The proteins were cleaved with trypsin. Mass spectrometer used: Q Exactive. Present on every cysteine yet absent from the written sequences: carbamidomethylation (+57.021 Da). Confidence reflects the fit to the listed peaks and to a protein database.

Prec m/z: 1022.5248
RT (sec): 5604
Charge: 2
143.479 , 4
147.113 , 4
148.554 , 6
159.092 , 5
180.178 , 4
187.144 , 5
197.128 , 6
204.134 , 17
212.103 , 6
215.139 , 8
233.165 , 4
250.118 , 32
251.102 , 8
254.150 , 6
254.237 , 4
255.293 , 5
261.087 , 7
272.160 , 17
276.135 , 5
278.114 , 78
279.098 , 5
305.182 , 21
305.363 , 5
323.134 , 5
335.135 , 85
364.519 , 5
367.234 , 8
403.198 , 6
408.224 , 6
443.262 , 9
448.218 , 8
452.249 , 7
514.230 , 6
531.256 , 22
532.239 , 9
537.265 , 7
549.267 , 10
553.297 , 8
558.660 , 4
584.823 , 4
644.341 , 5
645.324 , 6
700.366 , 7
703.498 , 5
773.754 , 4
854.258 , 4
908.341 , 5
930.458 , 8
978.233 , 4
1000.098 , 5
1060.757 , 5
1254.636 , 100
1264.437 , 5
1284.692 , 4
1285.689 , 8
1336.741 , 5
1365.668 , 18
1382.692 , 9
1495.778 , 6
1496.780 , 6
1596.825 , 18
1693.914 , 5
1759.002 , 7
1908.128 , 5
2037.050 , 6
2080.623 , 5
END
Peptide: NYGLTLQPNLTEFTFTGK
Probability: 99%
PTMs: none
Theoretical neutral mass: 2043.0313 Da
Precursor error: +1.8 ppm
Explained intensity: 73%
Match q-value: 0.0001
Neutral mass: 2043.035 Da
Order not shown by the fragments: N1-Y2, P8-L10, T11-E12
Explained peaks: y1 147.113, internal LT-28 187.144, internal LT-18 197.128, y2 204.134, internal PN 212.103, internal LT 215.139, a2 250.118, internal GLT-18 254.150, b2-17 261.087, internal GLT 272.160, b2 278.114, y3 305.182, b3 335.135, b4 448.218, y4 452.249, b5-18 531.256, b5-17 532.239, b5 549.267, y5 553.297, b6-18 644.341, b6-17 645.324, y6 700.366, y8 930.458, y11 1254.636, y12-17 1365.668, y12 1382.692, y13 1495.778, y13 M+1 1496.780, y14 1596.825